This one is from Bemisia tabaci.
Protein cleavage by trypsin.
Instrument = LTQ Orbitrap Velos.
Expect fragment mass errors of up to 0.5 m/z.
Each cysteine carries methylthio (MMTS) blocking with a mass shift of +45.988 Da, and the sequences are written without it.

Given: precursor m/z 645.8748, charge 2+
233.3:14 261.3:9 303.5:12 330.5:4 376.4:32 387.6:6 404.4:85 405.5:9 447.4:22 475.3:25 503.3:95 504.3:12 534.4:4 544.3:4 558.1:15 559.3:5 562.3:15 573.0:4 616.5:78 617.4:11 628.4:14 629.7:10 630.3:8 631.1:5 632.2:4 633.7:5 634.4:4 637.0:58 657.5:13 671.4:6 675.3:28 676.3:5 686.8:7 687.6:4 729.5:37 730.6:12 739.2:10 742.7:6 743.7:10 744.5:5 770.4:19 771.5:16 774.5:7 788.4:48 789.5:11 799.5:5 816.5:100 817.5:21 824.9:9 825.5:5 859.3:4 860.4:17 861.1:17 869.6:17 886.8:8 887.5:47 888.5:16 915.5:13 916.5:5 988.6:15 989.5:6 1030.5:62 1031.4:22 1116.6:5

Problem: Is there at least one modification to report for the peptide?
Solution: No modification to report.

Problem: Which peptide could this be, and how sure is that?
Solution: FIDVSLLVTQR (99%)

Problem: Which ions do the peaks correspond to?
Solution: 816.5: y7 | 503.3: y4 | 404.4: y3 | 616.5: y5 | 1030.5: y9 | 637.0: precursor-H2O^2 | 788.4: b7 | 887.5: b8 | 729.5: y6 | 675.3: b6 | 475.3: b4 | 1031.4: y9 13C | 817.5: y7 13C | 770.4: b7-H2O | 869.6: b8-H2O | 888.5: b8 13C | 562.3: b5 | 988.6: b9 | 233.3: a2 | 915.5: y8 | 504.3: y4 13C | 730.6: y6 13C | 789.5: b7 13C | 617.4: y5 13C | 405.5: y3 13C | 989.5: b9 13C | 1116.6: b10 | 916.5: y8 13C | 799.5: y7-NH3 | 676.3: b6 13C | 544.3: b5-H2O

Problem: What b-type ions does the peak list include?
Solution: b4, b5, b6, b7, b8, b9 and b10.

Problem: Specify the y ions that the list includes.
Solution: y3, y4, y5, y6, y7, y8 and y9.

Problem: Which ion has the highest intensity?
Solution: m/z 816.5 corresponds to y7, i.e. the last 7 residues (SLLVTQR), charge 1+.